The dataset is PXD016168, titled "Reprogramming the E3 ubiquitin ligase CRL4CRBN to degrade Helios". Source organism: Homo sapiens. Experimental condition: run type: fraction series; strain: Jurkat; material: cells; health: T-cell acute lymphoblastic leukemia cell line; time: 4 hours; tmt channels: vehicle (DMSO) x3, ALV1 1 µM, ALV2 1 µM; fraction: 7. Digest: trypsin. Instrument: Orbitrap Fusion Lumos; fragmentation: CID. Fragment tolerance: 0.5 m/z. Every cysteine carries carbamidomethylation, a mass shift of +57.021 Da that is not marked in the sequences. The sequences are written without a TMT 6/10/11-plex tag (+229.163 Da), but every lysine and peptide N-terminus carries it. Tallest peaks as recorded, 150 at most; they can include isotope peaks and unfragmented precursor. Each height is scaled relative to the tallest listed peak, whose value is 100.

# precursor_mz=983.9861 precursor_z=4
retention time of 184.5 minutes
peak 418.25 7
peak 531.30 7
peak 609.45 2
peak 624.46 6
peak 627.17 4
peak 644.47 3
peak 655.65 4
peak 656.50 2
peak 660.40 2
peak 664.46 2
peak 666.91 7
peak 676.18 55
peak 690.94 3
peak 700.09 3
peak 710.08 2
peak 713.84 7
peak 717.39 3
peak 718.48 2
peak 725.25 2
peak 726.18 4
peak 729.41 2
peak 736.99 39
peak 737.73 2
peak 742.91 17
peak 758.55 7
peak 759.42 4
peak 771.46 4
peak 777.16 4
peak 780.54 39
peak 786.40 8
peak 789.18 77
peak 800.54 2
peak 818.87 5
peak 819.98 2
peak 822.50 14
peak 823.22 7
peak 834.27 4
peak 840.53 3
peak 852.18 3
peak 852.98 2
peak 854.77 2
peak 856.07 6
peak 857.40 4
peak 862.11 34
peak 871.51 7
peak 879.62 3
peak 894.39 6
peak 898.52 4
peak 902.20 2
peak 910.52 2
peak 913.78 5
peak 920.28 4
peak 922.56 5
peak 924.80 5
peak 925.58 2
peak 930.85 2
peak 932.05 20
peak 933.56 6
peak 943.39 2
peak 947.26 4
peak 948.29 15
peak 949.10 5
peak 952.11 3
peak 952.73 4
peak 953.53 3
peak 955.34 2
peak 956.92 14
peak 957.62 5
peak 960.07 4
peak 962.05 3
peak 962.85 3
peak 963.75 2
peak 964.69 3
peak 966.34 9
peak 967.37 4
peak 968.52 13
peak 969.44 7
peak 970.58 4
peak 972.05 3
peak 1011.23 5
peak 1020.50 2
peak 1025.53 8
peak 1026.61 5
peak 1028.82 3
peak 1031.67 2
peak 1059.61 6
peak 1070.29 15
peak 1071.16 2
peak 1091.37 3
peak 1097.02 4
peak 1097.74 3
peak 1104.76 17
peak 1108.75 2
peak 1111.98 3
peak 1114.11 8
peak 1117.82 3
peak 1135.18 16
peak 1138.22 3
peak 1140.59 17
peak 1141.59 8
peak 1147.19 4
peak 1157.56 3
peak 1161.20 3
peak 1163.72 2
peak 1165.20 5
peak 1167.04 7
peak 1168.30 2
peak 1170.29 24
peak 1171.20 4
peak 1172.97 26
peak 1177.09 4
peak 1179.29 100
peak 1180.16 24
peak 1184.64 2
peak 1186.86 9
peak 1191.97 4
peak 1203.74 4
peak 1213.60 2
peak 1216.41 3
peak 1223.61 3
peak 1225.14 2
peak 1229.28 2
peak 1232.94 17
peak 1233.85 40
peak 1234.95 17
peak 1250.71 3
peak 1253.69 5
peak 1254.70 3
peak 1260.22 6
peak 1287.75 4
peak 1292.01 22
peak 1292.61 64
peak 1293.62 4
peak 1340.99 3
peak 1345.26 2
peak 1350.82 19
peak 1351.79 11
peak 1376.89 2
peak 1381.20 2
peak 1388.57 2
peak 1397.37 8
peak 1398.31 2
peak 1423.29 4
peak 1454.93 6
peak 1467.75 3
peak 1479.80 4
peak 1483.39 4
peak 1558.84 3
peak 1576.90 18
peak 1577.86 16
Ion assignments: b18^2+ 1179.29, y15^2+ 789.18, b9^2+ or y13^2+ 676.18, b20^3+ 862.11, b29^3+ 1172.97, b18-H2O^2+ 1170.29, b20^2+ or y24^2+ 1292.01, b22^3+ 932.05, y13 1350.82, y15 1576.90, b17-H2O^2+ 1104.76, b17^3+ 742.91, y11 1140.59, b28^3+ 1135.18, y15 M+1 1577.86, b16^2+ 1070.29, b14^2+ 956.92, y9 968.52, y13 M+1 1351.79, b22^2+ 1397.37, y11 M+1 1141.59, y5 531.30, y8 871.51, y4 418.25, y7 758.55, y9 M+1 969.44, y14 1479.80, y7 M+1 759.42, y6 644.47
Possible identities:
* M[Oxidation]TEQHFPHPIQSFSPESMPEPLN[Deamidated]GPINILGEGR 0.85
* MTEQHFPHPIQSFSPESM[Oxidation]PEPLN[Deamidated]GPINILGEGR 0.10
Formula: C171[13C]4H267N44[15N]O54S2 | Monoisotopic mass: 3931.9076 Da | Cleavages seen: 13 of 32 | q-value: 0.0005 | Species: Homo sapiens | Observed mass: 3931.915 Da